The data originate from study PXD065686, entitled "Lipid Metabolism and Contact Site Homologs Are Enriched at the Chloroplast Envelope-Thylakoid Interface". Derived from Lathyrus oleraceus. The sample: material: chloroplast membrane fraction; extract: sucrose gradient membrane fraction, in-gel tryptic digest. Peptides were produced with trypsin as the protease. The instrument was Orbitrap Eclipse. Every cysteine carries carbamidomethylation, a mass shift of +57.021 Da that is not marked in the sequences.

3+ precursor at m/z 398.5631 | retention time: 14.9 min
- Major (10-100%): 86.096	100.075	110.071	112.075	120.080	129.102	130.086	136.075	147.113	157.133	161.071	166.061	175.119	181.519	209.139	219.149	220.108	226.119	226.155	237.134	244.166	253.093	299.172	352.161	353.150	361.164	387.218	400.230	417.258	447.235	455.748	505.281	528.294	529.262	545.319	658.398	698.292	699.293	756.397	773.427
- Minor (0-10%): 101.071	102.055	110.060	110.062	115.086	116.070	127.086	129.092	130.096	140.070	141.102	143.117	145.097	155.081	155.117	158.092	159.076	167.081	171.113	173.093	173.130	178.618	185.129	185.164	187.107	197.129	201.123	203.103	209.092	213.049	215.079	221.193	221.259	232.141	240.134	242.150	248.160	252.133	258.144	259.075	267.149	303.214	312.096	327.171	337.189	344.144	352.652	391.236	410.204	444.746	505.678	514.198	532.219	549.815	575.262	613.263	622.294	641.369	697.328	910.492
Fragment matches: immonium L/I (86.096); immonium Q (101.071); immonium H (110.071); a2+ (157.133); y1-NH3+ (158.092); y1+ (175.119); b2+ (185.129); y2+ (303.214); y8+++ (337.189); int(VHD) (352.161); y6++ (387.218); y3-NH3+ (400.230); y3+ (417.258); y7-NH3++ (447.235); y7++ (455.748); y8++ (505.281); y4-NH3+ (528.294); y4+ (545.319); y5-NH3+ (641.369); y5+ (658.398); y6-NH3+ (756.397); y6+ (773.427); y7+ (910.492)
Possible sequences:
1. AIVHDLQNKR | 99%
PTMs: none | Calculated mass: 1192.6677 Da | Precursor error: -0.2 ppm | Matched intensity: 40% | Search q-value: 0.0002 | Species: Pisum sativum | Measured neutral mass: 1192.667 Da | Stretches of unproven order: A1-I2